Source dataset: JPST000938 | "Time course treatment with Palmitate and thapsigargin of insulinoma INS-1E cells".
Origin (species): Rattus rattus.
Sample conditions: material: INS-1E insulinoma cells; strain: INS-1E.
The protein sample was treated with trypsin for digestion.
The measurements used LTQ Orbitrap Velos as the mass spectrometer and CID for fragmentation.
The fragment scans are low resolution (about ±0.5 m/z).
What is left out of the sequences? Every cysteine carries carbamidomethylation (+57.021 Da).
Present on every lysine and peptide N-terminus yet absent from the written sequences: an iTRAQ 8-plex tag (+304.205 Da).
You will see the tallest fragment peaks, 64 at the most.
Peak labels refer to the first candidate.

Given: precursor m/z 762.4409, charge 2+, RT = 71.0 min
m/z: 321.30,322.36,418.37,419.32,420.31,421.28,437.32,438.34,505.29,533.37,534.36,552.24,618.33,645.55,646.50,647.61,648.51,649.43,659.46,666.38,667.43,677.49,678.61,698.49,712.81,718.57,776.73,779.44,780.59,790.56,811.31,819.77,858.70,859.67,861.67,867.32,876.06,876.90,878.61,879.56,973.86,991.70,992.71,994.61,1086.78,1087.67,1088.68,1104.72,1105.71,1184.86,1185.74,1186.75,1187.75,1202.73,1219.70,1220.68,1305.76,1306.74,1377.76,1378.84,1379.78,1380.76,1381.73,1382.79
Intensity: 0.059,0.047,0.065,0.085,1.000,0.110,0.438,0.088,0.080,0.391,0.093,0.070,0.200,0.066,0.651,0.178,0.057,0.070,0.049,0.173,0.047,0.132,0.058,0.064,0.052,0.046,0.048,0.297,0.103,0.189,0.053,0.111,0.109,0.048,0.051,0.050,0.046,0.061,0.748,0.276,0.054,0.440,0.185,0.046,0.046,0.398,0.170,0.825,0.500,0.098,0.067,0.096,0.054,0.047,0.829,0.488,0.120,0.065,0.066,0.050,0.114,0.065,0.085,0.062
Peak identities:
ion	m/z
y3 +VYR	437.32
y4 +D	552.24
y5 +N	666.38
y6 +L	779.44
y7 +V	878.61
y8 +I	991.70
y9 +L	1104.72
b1 +D	420.31
b2 +L	533.37
b3 +I	646.50
b5 +VL	858.70
b7 +ND	1087.67
b8 +V	1186.75
y2-NH3	321.30
y3-H2O	419.32
y5-NH3	649.43
y9-H2O	1086.78
a2	505.29
b1 M+1	421.28
y3 M+1	438.34
b3 M+1	647.61
y5 M+1	667.43
y6 M+1	780.59
b5 M+1	859.67
y7 M+1	879.56
y8 M+1	992.71
b7 M+1	1088.68
y9 M+1	1105.71
b8 M+1	1187.75
First choice: DLIVLNDVYR (very strong, 99%)
Chemical formula: C62[13C]7H114N17[15N]O20 | Calculated mass: 1522.8662 Da | Backbone bonds with an ion: 8 of 9 | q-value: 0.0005 | Protein: Aminopeptidase N (Anpep, P15684) | Protein positions: 432-441 | Neutral mass: 1522.867 Da